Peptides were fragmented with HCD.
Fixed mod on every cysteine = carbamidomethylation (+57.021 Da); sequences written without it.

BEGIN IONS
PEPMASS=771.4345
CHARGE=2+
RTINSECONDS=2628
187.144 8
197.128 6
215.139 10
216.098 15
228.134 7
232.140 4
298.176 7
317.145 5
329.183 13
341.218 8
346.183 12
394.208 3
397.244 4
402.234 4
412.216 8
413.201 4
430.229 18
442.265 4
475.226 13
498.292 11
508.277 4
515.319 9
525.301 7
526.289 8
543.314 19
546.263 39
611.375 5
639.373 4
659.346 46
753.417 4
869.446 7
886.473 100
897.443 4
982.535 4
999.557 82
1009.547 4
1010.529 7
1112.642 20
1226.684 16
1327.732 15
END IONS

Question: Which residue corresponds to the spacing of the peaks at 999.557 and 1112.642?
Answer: The spacing comes out at 113.085. That corresponds to leucine or isoleucine (L/I), residue mass 113.084.

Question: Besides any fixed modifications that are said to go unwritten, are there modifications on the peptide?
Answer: Modifications to report: none.

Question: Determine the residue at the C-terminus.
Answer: Arginine, R.

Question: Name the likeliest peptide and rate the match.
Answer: LTTNLINLLAENGR (0.99)

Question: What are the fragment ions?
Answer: y2 = 232.14; y3 = 346.18; y4 = 475.23; y5 = 546.26; y6 = 659.35; y8 = 886.47; y9 = 999.56; y10 = 1112.64; y11 = 1226.68; y12 = 1327.73; b2 = 215.14; b4 = 430.23; b5 = 543.31; y8-17 = 869.45; y9-17 = 982.54; b2-18 = 197.13; b3-18 = 298.18; b4-18 = 412.22; b4-17 = 413.20; b5-18 = 525.30; b5-17 = 526.29; b6-17 = 639.37; b7-17 = 753.42; a2 = 187.14; a4 = 402.23; a5 = 515.32; int TN = 216.10; int NL = 228.13; int TTN = 317.15; int TNL = 329.18; int NLI = 341.22; int TNLI = 442.27

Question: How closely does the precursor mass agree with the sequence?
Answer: A theoretical m/z of 771.4359 puts the error at -1.9 ppm.